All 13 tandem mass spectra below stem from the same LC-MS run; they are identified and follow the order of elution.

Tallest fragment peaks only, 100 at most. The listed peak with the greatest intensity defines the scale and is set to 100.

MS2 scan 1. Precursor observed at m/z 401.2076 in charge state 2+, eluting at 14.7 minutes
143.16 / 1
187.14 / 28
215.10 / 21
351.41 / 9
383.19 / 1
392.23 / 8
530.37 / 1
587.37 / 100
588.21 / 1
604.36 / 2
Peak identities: 587.37 y5, 215.10 b2 +TL, 187.14 a2, 392.23 prec-H2O 2+, 588.21 y5 iso1
Putative peptide: TLGERPE
Probability: 0.90

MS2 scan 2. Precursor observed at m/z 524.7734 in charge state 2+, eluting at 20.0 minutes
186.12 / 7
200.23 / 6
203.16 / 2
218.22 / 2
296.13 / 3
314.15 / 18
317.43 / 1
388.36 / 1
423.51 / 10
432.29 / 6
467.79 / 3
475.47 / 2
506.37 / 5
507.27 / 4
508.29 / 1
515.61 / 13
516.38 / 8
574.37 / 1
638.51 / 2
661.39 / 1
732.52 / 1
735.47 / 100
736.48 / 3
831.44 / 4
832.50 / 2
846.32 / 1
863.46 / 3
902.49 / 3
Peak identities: 218.22 y2 +AK, 388.36 y4 +AV, 638.51 y6 +YS, 735.47 y7 +P, 863.46 y8 +Q, 432.29 y8 2+, 467.79 y9 2+ +A, 186.12 b3 +GGA, 314.15 b4 +Q, 574.37 b6 +PY, 661.39 b7 +S, 831.44 b9 +AV, 902.49 b10 +A, 200.23 y2-H2O, 423.51 y8-H2O 2+, 296.13 b4-H2O, 515.61 prec-H2O 2+, 736.48 y7 iso1, 832.50 b9 iso1
Putative peptide: GGAQPYSAVAK
Probability: 0.99

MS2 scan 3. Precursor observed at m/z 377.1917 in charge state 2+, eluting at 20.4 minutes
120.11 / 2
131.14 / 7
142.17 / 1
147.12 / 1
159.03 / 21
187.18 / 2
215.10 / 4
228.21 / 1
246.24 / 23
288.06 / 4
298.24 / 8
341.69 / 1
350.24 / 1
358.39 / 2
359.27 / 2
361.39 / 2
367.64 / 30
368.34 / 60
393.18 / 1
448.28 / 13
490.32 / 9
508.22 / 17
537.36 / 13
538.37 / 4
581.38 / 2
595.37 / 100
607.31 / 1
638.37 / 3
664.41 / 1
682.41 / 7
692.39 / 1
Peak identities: 147.12 y1 +K, 246.24 y2 +V, 361.39 y3 +D, 448.28 y4 +S, 595.37 y5 +F, 298.24 y5 2+, 682.41 y6 +S, 159.03 b2 +AS, 393.18 b4 +FS, 508.22 b5 +D, 607.31 b6 +V, 288.06 b3-H2O, 490.32 b5-H2O, 131.14 a2, 368.34 prec-H2O 2+, 120.11 Imm-F
Putative peptide: ASFSDVK
Probability: 0.99

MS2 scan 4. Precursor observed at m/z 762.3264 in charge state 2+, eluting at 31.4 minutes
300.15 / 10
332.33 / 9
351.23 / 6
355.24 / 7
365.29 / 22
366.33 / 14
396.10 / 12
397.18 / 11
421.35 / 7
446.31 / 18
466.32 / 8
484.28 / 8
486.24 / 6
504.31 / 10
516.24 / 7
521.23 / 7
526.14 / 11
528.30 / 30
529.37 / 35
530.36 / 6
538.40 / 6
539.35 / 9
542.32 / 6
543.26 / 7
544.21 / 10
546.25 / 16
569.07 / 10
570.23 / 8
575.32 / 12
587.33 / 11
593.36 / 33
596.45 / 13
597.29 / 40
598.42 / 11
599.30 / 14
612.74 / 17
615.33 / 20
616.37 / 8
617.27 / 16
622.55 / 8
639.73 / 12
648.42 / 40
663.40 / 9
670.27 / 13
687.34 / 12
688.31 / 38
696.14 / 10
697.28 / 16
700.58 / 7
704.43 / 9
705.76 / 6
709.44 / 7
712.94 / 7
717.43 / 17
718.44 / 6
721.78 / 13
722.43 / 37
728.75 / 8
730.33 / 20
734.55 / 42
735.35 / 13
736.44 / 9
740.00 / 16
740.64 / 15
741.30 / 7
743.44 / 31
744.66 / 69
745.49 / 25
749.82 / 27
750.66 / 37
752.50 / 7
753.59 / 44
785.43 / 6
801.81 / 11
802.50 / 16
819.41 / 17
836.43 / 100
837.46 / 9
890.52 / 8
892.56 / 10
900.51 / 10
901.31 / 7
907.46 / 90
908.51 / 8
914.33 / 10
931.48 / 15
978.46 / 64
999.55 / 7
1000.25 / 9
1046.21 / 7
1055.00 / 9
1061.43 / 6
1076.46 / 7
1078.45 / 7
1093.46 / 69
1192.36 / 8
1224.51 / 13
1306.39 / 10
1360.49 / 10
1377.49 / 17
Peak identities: 332.33 y3 +NAK, 446.31 y4 +N, 593.36 y5 +M(ox), 722.43 y6 +E, 836.43 y7 +N, 907.46 y8 +A, 978.46 y9 +A, 1093.46 y10 +D, 1224.51 y11 +M, 648.42 y12 2+ +A, 705.76 y13 2+ +D, 300.15 b3 +IDA, 546.25 b5 +MD, 617.27 b6 +A, 688.31 b7 +A, 802.50 b8 +N, 931.48 b9 +E, 1078.45 b10 +M(ox), 1377.49 b13 +NNA, 575.32 y5-H2O, 819.41 y7-NH3, 890.52 y8-NH3, 1076.46 y10-NH3, 538.40 y10-H2O 2+, 528.30 b5-H2O, 599.30 b6-H2O, 670.27 b7-H2O, 785.43 b8-NH3, 914.33 b9-NH3, 1061.43 b10-NH3, 1360.49 b13-NH3, 753.59 prec-H2O 2+, 837.46 y7 iso1, 908.51 y8 iso1
Putative peptide: IDAMDAANEM(ox)NNAK
Probability: 0.99

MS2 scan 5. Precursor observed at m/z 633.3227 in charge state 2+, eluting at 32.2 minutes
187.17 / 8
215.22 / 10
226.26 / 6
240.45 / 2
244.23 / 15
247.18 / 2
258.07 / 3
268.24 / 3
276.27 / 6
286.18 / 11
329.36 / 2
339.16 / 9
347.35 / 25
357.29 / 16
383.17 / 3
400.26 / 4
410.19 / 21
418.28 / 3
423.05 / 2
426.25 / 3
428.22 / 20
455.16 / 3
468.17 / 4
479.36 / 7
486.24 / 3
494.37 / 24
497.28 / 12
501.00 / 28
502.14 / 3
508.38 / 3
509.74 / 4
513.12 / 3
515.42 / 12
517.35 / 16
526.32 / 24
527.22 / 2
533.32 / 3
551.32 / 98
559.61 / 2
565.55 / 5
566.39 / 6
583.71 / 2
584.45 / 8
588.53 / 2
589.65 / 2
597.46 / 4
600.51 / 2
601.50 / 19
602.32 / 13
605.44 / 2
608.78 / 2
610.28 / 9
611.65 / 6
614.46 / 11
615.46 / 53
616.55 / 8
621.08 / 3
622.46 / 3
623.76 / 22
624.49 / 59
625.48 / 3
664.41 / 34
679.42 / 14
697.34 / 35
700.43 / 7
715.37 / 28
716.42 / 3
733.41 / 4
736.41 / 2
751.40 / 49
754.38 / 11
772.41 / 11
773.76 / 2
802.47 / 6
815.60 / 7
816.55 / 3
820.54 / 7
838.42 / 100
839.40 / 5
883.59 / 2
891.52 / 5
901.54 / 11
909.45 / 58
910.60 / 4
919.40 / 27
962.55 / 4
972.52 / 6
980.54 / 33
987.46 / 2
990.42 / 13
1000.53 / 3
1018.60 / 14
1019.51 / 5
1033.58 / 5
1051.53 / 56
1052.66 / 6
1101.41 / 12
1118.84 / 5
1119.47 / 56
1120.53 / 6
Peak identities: 276.27 y2 +EK, 347.35 y3 +A, 494.37 y4 +M(ox), 551.32 y5 +G, 664.41 y6 +L, 751.40 y7 +S, 838.42 y8 +S, 909.45 y9 +A, 980.54 y10 +A, 1051.53 y11 +A, 526.32 y11 2+, 215.22 b2 +TL, 286.18 b3 +A, 357.29 b4 +A, 428.22 b5 +A, 515.42 b6 +S, 715.37 b8 +SL, 772.41 b9 +G, 919.40 b10 +M(ox), 990.42 b11 +A, 1119.47 b12 +E, 533.32 y5-H2O, 733.41 y7-H2O, 1033.58 y11-H2O, 268.24 b3-H2O, 339.16 b4-H2O, 410.19 b5-H2O, 497.28 b6-H2O, 584.45 b7-H2O, 697.34 b8-H2O, 754.38 b9-H2O, 901.54 b10-H2O, 972.52 b11-H2O, 1101.41 b12-H2O, 187.17 a2, 400.26 a5, 624.49 prec-H2O 2+, 716.42 b8 iso1, 839.40 y8 iso1, 910.60 y9 iso1, 1052.66 y11 iso1, 1120.53 b12 iso1
Putative peptide: TLAAASSLGM(ox)AEK
Probability: 0.99

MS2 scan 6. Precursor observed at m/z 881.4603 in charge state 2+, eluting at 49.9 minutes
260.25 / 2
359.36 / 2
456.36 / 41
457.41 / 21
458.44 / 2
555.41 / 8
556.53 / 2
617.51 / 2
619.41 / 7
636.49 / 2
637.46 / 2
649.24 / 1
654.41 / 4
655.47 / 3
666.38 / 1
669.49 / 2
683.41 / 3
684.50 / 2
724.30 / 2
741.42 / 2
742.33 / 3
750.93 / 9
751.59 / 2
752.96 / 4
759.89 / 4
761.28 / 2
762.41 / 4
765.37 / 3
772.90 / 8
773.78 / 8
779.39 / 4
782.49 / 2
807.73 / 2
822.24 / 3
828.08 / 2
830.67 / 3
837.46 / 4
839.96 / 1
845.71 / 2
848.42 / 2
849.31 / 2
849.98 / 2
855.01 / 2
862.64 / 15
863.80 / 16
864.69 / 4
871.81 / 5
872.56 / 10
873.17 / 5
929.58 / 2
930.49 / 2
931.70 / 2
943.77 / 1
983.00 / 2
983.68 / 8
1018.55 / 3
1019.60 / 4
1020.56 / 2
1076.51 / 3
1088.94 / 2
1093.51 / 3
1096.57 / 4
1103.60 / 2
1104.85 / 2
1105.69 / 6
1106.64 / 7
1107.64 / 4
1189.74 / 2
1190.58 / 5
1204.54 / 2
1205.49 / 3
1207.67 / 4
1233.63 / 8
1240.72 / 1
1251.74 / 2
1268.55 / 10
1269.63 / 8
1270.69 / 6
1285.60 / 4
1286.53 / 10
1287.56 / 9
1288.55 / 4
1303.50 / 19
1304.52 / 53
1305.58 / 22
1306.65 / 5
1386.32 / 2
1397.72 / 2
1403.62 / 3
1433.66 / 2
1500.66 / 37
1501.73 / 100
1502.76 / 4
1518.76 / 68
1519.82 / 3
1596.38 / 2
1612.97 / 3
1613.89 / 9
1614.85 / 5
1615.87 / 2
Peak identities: 555.41 y5, 669.49 y6 +N, 983.68 y9 +SNL, 1096.57 y10 +I, 1233.63 y11 +H, 617.51 y11 2+, 752.96 y14 2+ +ASI, 779.39 b7, 1093.51 b10 +SNL, 1207.67 b11 +N, 1304.52 b12 +P, 1403.62 b13 +V, 1518.76 b14 +D, 765.37 y7-NH3, 762.41 b7-NH3, 848.42 b8-H2O, 849.31 b8-NH3, 1076.51 b10-NH3, 1189.74 b11-H2O, 1190.58 b11-NH3, 1286.53 b12-H2O, 1500.66 b14-H2O, 1501.73 b14-NH3, 750.93 b14-H2O 2+, 872.56 prec-H2O 2+, 556.53 y5 iso1, 1287.56 b12-H2O iso1, 1305.58 b12 iso1, 1502.76 b14-NH3 iso1, 1519.82 b14 iso1
Putative peptide: QEASIHISNLNPVDPK
Probability: 0.99

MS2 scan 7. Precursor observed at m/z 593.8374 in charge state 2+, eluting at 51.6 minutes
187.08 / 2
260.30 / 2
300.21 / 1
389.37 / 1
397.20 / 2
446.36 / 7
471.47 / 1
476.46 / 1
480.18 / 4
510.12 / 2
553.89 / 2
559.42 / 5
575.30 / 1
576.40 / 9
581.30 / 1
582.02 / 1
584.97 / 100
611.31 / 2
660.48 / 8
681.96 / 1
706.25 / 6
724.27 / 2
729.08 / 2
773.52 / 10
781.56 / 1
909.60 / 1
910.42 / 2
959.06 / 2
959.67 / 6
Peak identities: 260.30 y2 +LK, 389.37 y3 +E, 446.36 y4 +G, 559.42 y5 +I, 660.48 y6 +T, 773.52 y7 +L, 959.67 y9 +GE, 397.20 b4-NH3, 611.31 b6-NH3, 584.97 prec-H2O 2+
Putative peptide: QVGELTIGELK
Probability: 0.99

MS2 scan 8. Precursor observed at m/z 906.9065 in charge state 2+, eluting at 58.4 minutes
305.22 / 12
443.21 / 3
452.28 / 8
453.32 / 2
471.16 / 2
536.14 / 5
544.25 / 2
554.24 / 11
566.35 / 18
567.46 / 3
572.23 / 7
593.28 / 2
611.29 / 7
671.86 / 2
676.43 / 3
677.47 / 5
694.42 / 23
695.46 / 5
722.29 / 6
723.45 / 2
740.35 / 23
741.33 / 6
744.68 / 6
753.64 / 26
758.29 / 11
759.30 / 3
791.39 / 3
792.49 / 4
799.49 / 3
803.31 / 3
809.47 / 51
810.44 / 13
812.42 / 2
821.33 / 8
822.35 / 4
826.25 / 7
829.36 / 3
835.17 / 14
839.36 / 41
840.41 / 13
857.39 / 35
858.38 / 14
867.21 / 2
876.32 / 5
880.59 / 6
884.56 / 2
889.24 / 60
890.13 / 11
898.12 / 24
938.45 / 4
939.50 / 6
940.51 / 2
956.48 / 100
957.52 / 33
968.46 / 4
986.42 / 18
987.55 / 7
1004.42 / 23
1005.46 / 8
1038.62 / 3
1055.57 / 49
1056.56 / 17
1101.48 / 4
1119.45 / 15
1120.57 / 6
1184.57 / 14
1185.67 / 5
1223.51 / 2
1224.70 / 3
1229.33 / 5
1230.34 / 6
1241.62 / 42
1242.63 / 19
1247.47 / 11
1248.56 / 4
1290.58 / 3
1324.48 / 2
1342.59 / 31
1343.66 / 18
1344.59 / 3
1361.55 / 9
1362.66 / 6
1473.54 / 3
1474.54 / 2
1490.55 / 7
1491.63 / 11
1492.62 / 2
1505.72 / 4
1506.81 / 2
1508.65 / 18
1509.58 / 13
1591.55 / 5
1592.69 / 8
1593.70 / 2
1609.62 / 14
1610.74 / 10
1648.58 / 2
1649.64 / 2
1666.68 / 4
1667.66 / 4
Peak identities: 305.22 y3 +TGK, 452.28 y4 +F, 566.35 y5 +N, 694.42 y6 +Q, 809.47 y7 +D, 956.48 y8 +F, 1055.57 y9 +V, 1184.57 y10 +E, 1241.62 y11 +G, 1342.59 y12 +T, 671.86 y12 2+, 1505.72 y13 +Y, 753.64 y13 2+, 835.17 y14 2+ +Y, 572.23 b5, 758.29 b7 +GE, 857.39 b8 +V, 1004.42 b9 +F, 1119.45 b10 +D, 1247.47 b11 +Q, 1361.55 b12 +N, 1508.65 b13 +F, 1609.62 b14 +T, 1666.68 b15 +G, 676.43 y6-H2O, 791.39 y7-H2O, 938.45 y8-H2O, 939.50 y8-NH3, 554.24 b5-H2O, 611.29 b6-H2O, 740.35 b7-H2O, 839.36 b8-H2O, 986.42 b9-H2O, 1101.48 b10-H2O, 1491.63 b13-NH3, 1592.69 b14-NH3, 443.21 a4, 544.25 a5, 829.36 a8, 898.12 prec-H2O 2+, 567.46 y5 iso1, 695.46 y6 iso1, 759.30 b7 iso1, 810.44 y7 iso1, 840.41 b8-H2O iso1, 858.38 b8 iso1, 940.51 y8-NH3 iso1, 957.52 y8 iso1, 987.55 b9-H2O iso1, 1005.46 b9 iso1, 1056.56 y9 iso1, 1120.57 b10 iso1, 1185.67 y10 iso1, 1242.63 y11 iso1, 1248.56 b11 iso1, 1343.66 y12 iso1, 1362.66 b12 iso1, 1492.62 b13-NH3 iso1, 1506.81 y13 iso1, 1509.58 b13 iso1, 1593.70 b14-NH3 iso1, 1610.74 b14 iso1, 1667.66 b15 iso1
Putative peptide: GSYYTGEVFDQNFTGK
Probability: 0.99

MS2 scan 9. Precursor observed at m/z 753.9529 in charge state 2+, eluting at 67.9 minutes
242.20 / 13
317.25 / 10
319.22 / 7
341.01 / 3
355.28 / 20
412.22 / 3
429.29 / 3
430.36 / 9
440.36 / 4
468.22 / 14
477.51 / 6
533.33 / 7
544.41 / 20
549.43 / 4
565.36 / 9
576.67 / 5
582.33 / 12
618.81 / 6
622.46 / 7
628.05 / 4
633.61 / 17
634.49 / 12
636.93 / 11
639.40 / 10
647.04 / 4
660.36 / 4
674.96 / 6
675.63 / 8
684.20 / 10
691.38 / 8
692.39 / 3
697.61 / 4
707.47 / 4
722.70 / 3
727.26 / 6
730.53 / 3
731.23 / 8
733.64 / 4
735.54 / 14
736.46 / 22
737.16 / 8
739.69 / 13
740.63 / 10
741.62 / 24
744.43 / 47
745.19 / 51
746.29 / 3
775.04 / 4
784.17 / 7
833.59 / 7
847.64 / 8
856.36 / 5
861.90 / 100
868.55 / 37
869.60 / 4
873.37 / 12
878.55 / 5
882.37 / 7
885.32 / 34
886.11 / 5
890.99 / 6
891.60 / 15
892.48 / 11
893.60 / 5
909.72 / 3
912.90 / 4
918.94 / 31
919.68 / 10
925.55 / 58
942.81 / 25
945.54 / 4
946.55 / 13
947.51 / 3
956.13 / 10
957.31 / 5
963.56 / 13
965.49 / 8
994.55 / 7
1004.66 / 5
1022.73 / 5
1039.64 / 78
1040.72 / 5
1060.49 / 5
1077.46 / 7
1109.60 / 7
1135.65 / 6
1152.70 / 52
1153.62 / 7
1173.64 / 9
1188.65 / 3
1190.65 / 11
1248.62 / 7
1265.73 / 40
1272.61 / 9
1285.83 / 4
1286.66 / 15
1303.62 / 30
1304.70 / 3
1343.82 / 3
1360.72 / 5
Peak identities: 317.25 y3 +LGK, 430.36 y4 +L, 544.41 y5 +N, 868.55 y8 +PNI, 925.55 y9 +G, 1039.64 y10 +N, 1152.70 y11 +I, 1265.73 y12 +I, 633.61 y12 2+, 242.20 b2 +IQ, 355.28 b3 +I, 468.22 b4 +I, 582.33 b5 +N, 639.40 b6 +G, 736.46 b7 +P, 963.56 b9 +NI, 1190.65 b11 +NL, 1360.72 b13 +LG, 412.22 y4-H2O, 1135.65 y11-NH3, 565.36 b5-NH3, 622.46 b6-NH3, 945.54 b9-H2O, 946.55 b9-NH3, 1173.64 b11-NH3, 1285.83 b12-H2O, 1343.82 b13-NH3, 440.36 a4, 745.19 prec-H2O 2+, 869.60 y8 iso1, 947.51 b9-NH3 iso1, 1040.72 y10 iso1, 1153.62 y11 iso1
Putative peptide: IQIINGPNINLLGK
Probability: 0.99

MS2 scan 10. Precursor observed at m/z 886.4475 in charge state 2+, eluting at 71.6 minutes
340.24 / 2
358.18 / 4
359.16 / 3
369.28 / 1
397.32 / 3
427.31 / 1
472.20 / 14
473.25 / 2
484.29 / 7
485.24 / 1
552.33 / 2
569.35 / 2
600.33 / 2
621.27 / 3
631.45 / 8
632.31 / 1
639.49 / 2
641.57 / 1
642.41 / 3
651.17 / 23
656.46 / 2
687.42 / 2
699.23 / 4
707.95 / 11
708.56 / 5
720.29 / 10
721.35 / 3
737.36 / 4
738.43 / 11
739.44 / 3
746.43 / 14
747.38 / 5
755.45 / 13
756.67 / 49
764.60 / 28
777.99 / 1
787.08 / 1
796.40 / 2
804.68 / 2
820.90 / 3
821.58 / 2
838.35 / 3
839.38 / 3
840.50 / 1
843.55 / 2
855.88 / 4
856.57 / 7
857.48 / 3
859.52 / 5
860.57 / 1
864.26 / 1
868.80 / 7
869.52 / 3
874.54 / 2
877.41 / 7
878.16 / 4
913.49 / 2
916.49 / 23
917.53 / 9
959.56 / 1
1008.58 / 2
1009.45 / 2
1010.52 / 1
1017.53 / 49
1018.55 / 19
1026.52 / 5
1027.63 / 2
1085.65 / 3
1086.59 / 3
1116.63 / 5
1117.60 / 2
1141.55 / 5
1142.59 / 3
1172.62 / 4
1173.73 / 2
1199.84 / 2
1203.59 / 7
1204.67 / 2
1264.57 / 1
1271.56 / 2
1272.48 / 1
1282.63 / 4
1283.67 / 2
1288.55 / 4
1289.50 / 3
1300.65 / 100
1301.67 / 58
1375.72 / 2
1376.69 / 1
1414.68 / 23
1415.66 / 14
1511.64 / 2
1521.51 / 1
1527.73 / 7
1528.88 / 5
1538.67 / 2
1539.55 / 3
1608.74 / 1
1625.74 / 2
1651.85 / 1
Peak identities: 397.32 y3 +YSK, 484.29 y4 +S, 631.45 y5 +F, 746.43 y6 +D, 859.52 y7 +L, 916.49 y8 +G, 1017.53 y9 +T, 1116.63 y10 +V, 1203.59 y11 +S, 1300.65 y12 +P, 651.17 y12 2+, 1414.68 y13 +N, 707.95 y13 2+, 1527.73 y14 +L, 764.60 y14 2+, 358.18 b3 +MIL, 472.20 b4 +N, 656.46 b6 +PS, 755.45 b7 +V, 856.57 b8 +T, 913.49 b9 +G, 1026.52 b10 +L, 1141.55 b11 +D, 1288.55 b12 +F, 1375.72 b13 +S, 1538.67 b14 +Y, 1282.63 y12-H2O, 737.36 b7-H2O, 738.43 b7-NH3, 839.38 b8-NH3, 473.25 b4 iso1, 485.24 y4 iso1, 632.31 y5 iso1, 739.44 b7-NH3 iso1, 747.38 y6 iso1, 840.50 b8-NH3 iso1, 857.48 b8 iso1, 860.57 y7 iso1, 917.53 y8 iso1, 1018.55 y9 iso1, 1027.63 b10 iso1, 1117.60 y10 iso1, 1142.59 b11 iso1, 1204.67 y11 iso1, 1289.50 b12 iso1, 1301.67 y12 iso1, 1376.69 b13 iso1, 1415.66 y13 iso1, 1528.88 y14 iso1
Putative peptide: MILNPSVTGLDFSYSK
Probability: 0.99

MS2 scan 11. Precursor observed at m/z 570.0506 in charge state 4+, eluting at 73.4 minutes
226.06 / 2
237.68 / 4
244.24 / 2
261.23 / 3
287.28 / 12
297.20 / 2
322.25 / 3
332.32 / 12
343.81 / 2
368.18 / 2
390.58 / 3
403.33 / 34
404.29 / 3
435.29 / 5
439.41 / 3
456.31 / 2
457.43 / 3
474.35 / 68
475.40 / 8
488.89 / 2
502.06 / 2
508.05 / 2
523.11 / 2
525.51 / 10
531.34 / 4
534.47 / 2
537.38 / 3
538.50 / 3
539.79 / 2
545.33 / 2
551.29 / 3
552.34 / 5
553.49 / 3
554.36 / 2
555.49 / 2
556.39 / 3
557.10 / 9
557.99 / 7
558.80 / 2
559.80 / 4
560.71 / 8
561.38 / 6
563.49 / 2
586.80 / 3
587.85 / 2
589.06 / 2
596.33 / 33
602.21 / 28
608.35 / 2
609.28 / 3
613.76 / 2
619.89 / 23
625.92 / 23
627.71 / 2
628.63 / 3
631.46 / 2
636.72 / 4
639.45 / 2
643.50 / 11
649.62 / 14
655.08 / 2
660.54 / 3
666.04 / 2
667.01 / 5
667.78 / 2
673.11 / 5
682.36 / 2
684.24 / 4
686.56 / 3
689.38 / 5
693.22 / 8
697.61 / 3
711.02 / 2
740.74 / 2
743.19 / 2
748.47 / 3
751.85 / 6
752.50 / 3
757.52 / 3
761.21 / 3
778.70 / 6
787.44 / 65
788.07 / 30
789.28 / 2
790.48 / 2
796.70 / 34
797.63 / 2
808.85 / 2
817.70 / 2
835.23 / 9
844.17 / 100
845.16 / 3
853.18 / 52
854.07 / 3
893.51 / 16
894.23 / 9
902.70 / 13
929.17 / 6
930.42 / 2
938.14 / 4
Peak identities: 261.23 y2 +NK, 332.32 y3 +A, 403.33 y4 +A, 474.35 y5 +A, 686.56 y7 +LV, 757.52 y8 +A, 693.22 y20 3+, 796.70 b15 2+, 853.18 b16 2+ +L, 902.70 b17 2+ +V, 602.21 b17 3+, 787.44 b15-H2O 2+, 844.17 b16-H2O 2+, 893.51 b17-H2O 2+, 287.28 a3 or y6 2+, 404.29 y4 iso1, 475.40 y5 iso1
Putative peptide: EANAQLAHLKEEGEALVAAANK
Probability: 0.99

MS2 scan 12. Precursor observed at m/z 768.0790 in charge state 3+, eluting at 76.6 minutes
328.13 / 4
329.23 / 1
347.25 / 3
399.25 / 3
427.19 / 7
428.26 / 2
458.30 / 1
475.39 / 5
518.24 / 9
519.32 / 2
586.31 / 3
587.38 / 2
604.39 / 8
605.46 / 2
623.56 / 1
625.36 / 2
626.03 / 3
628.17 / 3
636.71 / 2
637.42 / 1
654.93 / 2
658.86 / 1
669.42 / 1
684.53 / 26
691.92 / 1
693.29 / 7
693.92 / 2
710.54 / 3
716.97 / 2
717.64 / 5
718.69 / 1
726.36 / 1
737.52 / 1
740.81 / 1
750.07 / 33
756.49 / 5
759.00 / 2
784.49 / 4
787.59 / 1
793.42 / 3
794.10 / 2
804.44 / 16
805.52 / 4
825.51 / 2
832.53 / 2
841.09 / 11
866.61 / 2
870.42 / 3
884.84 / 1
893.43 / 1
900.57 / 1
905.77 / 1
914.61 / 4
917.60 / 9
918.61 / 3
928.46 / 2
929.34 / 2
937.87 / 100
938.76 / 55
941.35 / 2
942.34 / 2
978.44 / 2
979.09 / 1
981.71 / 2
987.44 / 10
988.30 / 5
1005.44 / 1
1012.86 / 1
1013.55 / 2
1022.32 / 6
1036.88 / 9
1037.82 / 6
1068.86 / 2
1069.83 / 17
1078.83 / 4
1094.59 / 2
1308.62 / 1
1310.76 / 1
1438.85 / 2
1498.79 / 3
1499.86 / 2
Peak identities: 347.25 y3 +SIK, 475.39 y4 +Q, 604.39 y5 +E, 804.44 y7 +SL, 917.60 y8 +I, 518.24 b4, 870.42 b8, 1498.79 b14, 750.07 b14 2+, 793.42 b15 2+ +S, 914.61 b17 2+ +LE, 1022.32 b19 2+ +QS, 684.53 b13-H2O 2+, 784.49 b15-H2O 2+, 841.09 b16-H2O 2+, 1069.83 b20-H2O 2+ or y20-NH3 2+, 519.32 b4 iso1, 605.46 y5 iso1, 805.52 y7 iso1, 918.61 y8 iso1, 1499.86 b14 iso1
Putative peptide: M(ox)QEIPGVVATETLISLEQSIK
Probability: 0.90

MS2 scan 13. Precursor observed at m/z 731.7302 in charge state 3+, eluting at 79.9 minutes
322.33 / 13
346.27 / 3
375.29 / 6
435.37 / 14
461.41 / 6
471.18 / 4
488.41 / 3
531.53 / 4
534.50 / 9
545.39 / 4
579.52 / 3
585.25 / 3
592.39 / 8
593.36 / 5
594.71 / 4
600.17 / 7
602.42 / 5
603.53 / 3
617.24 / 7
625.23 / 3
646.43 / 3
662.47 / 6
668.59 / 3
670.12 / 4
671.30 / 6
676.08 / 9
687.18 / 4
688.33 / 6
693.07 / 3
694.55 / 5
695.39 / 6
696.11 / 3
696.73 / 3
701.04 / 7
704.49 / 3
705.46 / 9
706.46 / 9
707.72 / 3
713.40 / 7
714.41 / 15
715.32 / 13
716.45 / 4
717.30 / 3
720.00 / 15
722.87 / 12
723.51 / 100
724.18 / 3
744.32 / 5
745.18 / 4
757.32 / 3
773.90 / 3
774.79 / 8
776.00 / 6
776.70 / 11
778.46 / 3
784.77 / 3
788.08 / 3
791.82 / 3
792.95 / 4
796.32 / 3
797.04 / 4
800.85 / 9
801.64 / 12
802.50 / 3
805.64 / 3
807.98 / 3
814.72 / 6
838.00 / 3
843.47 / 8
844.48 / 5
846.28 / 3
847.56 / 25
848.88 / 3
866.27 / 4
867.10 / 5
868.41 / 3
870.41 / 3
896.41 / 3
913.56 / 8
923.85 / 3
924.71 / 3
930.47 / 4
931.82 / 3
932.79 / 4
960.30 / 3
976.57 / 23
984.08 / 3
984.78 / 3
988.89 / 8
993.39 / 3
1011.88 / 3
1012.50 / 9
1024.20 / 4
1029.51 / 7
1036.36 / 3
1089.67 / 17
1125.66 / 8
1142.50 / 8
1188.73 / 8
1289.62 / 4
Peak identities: 602.42 y6, 843.47 y8 +QI, 375.29 b4, 646.43 b7 +GTI, 676.08 b14 2+, 988.89 b20 2+, 844.48 y8 iso1
Putative peptide: VSSTGTIFGSVSNIQIAEALAK
Probability: 0.90

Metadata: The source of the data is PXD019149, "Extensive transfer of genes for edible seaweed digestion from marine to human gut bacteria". Taxonomy: Bacteroides thetaiotaomicron. Cells harvested in mid-exponential phase; soluble proteome by sonication, then SDS-PAGE with 10 gel slices and trypsin digestion; nano-UPLC C18 reversed-phase on LTQ-Orbitrap. Enzyme used for proteolysis: trypsin. Measured on LTQ Orbitrap Classic (CID). The fragment scans are low resolution (about ±0.5 m/z).